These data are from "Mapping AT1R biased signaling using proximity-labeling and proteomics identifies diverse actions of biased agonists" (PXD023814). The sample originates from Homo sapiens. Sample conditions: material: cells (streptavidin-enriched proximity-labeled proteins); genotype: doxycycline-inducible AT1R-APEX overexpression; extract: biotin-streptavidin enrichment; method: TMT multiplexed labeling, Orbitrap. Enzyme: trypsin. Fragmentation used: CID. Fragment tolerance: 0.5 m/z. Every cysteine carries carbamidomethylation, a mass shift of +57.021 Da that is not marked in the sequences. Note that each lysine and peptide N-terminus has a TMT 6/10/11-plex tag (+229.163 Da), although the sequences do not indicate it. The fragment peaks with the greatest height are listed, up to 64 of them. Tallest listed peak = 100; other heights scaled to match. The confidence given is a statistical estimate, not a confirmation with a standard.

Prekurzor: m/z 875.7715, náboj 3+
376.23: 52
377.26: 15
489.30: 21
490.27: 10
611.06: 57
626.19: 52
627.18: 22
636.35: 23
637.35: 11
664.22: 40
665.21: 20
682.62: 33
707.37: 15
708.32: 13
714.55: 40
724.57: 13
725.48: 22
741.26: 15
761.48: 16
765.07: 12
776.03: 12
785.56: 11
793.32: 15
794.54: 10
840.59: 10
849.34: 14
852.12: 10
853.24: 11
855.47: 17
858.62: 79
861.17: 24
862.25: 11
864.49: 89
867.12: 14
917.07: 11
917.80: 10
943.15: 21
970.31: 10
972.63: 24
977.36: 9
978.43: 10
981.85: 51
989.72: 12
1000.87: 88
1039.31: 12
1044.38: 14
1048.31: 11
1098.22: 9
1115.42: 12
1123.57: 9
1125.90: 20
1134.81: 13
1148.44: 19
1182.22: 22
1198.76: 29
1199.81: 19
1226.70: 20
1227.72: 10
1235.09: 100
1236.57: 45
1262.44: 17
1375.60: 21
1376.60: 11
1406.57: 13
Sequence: TAFDEAIAELDTLNEDSYK with a sodium ion in place of a proton (+21.982 Da) (unlocalised) (fairly confident)
Assigned peaks:
376.23: 52 "y1"
377.26: 15 "y1 M+1"
489.30: 21 "unknown"
490.27: 10 "unknown"
611.06: 57 "y8++"
626.19: 52 "y3"
627.18: 22 "y3 M+1"
636.35: 23 "unknown"
637.35: 11 "unknown"
664.22: 40 "b4"
665.21: 20 "b4 M+1"
682.62: 33 "unknown"
707.37: 15 "unknown"
708.32: 13 "unknown"
714.55: 40 "unknown"
724.57: 13 "unknown"
725.48: 22 "unknown"
741.26: 15 "y4"
761.48: 16 "unknown"
765.07: 12 "unknown"
776.03: 12 "unknown"
785.56: 11 "unknown"
793.32: 15 "b5"
794.54: 10 "unknown"
840.59: 10 "unknown"
849.34: 14 "unknown"
852.12: 10 "unknown"
853.24: 11 "unknown"
855.47: 17 "unknown"
858.62: 79 "b14-H2O++"
861.17: 24 "unknown"
862.25: 11 "unknown"
864.49: 89 "b6"
867.12: 14 "unknown"
917.07: 11 "y14++"
917.80: 10 "unknown"
943.15: 21 "b15++"
970.31: 10 "unknown"
972.63: 24 "unknown"
977.36: 9 "b7"
978.43: 10 "unknown"
981.85: 51 "y15++"
989.72: 12 "unknown"
1000.87: 88 "b16++"
1039.31: 12 "y16++"
1044.38: 14 "b17++"
1048.31: 11 "b8"
1098.22: 9 "unknown"
1115.42: 12 "unknown"
1123.57: 9 "unknown"
1125.90: 20 "b18++"
1134.81: 13 "unknown"
1148.44: 19 "y18++"
1182.22: 22 "unknown"
1198.76: 29 "unknown"
1199.81: 19 "unknown"
1226.70: 20 "unknown"
1227.72: 10 "unknown"
1235.09: 100 "unknown"
1236.57: 45 "unknown"
1262.44: 17 "unknown"
1375.60: 21 "unknown"
1376.60: 11 "unknown"
1406.57: 13 "unknown"